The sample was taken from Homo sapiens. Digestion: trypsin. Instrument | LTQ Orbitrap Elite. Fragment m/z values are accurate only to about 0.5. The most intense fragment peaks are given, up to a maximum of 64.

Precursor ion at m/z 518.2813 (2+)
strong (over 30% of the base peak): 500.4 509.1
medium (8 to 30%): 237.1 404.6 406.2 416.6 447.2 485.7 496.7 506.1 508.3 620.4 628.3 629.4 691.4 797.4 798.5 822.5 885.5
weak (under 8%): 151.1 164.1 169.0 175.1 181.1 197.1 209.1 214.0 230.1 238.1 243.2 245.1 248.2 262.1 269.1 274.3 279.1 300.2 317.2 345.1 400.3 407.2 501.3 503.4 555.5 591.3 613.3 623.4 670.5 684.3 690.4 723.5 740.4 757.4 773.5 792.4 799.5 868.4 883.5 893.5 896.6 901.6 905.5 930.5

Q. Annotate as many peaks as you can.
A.
m/z 279.1: y2
m/z 620.4: y5
m/z 691.4: y6
m/z 822.5: y7
m/z 893.5: y8
m/z 447.2: y8²⁺
m/z 214.0: b3
m/z 345.1: b4
m/z 757.4: b8
m/z 885.5: b9
m/z 740.4: b8-NH3
m/z 868.4: b9-NH3
m/z 317.2: a4
m/z 509.1: precursor-H2O²⁺

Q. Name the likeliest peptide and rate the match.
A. AAAMANNLQK[Label:2H(4)] (prob. 99%)

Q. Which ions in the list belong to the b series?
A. b3, b4, b8 and b9.

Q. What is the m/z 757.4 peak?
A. Peak at m/z 757.4, assigned b8: the first 8 residues (AAAMANNL), charge 1+.

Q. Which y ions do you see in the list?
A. y2, y5, y6, y7 and y8.